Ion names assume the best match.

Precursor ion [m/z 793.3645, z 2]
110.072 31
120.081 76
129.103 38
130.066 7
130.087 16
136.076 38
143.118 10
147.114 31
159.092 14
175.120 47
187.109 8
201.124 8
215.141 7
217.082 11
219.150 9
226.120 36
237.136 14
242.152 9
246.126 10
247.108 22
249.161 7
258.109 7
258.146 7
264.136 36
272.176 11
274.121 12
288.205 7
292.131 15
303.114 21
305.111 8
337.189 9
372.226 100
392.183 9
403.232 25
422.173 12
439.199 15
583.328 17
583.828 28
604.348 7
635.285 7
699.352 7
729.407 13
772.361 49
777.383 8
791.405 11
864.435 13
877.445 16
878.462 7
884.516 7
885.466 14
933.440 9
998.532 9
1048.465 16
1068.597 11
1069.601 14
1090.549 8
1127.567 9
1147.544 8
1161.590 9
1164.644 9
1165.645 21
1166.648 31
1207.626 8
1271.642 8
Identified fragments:
m/z 147.114: y1 +K
m/z 372.226: y3 +PQ
m/z 933.440: y8
m/z 1048.465: y9 +D
m/z 1147.544: y10 +V
m/z 292.131: b2 +QY
m/z 439.199: b3 +F
m/z 129.103: y1-H2O
m/z 130.087: y1-NH3
m/z 258.146: y2-NH3
m/z 274.121: b2-H2O
m/z 422.173: b3-NH3
m/z 635.285: b5-H2O
m/z 264.136: a2
m/z 120.081: imm F
m/z 136.076: imm Y
Interpretation: QYFVDMDDTVPQK
Reliability: 99%
Chemical formula: C70H104N16O24S
Theoretical neutral mass: 1584.7130 Da
Error: +0.9 ppm
Share of listed intensity explained: 39%
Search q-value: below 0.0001

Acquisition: Digested with trypsin. Fragmentation was done with HCD.